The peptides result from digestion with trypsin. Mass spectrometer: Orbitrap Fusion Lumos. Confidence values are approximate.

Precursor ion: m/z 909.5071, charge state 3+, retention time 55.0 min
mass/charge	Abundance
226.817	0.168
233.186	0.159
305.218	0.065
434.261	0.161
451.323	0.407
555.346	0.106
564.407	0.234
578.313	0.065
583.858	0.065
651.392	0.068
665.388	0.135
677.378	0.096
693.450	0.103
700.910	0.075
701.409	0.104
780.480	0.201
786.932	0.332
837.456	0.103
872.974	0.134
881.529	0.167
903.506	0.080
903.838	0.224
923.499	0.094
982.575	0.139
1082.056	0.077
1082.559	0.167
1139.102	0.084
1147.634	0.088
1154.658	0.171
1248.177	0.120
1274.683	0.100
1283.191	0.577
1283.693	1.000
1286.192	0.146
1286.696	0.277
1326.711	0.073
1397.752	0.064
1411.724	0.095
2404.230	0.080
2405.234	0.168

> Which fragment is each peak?
y1 451.323, b10²⁺ 786.932, y2 564.407, prec-NH3³⁺ 903.838, y4 780.480, y8 1154.658, y5 881.529, b16²⁺+i 1082.559, b1 434.261, y6 982.575, b7²⁺ 665.388, b12²⁺ 872.974, b5²⁺ 555.346, b8²⁺+i 701.409, b11²⁺ 837.456, y3 693.450, b4 677.378, b13²⁺ 923.499, prec-H2O³⁺ 903.506, b16²⁺ 1082.056, b8²⁺ 700.910, y10 1326.711, b6²⁺ 583.858, b3 578.313, y11 1397.752

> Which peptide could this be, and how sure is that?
{"(+304.21)-EGSVK(+304.21)GYAGDTATTSEIK(+304.21)": "99%"}

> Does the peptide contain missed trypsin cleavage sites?
The enzyme failed to cut after K5, giving a count of 1.

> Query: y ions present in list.
y1, y2, y3, y4, y5, y6, y8, y10 and y11.

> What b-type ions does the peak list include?
b1, b3, b4, b5, b6, b7, b8, b10, b11, b12, b13 and b16.